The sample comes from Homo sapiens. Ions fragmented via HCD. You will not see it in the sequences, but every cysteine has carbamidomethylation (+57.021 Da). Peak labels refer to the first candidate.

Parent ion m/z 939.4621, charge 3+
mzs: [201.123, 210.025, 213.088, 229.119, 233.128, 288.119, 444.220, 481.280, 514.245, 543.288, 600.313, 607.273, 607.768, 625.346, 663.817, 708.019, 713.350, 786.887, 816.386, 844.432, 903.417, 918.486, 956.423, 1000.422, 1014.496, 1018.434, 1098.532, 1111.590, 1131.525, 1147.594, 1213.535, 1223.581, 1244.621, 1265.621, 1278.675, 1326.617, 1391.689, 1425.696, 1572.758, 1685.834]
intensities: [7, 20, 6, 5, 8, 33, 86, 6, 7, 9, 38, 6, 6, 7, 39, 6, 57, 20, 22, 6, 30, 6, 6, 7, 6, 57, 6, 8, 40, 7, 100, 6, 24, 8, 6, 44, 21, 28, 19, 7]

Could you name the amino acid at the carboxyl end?
Glycine, written G.

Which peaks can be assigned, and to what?
288.119 (y(3) +PDG), 444.220 (y(4) +R), 543.288 (y(5) +V), 600.313 (y(6) +G), 816.386 (y(8) +SE), 903.417 (y(9) +S), 1018.434 (y(10) +D), 1131.525 (y(11) +I), 1244.621 (y(12) +L), 1391.689 (y(13) +F), 625.346 (b(6)), 956.423 (b(9) +ESD), 1213.535 (b(12) +AAD), 1326.617 (b(13) +I), 1425.696 (b(14) +V), 1572.758 (b(15) +F), 1685.834 (b(16) +L), 1000.422 (y(10)-H2O), 233.128 (a(2)), 201.123 (internal VE-CO), 213.088 (internal PD), 229.119 (internal VE)

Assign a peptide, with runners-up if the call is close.
YPPPAVESDAADIVFLIDSSEGVRPDG
Posterior probability: 0.95

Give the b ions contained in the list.
b6, b9, b12, b13, b14, b15 and b16.

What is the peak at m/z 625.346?
The identity of the m/z 625.346 peak is b(6): the first 6 residues (YPPPAV), charge 1+.

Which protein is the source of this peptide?
Collagen alpha-3(VI) chain (COL6A3, P12111), residues 1425 to 1451.

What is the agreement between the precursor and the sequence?
m/z (calc) = 939.4590; error = +3.3 ppm.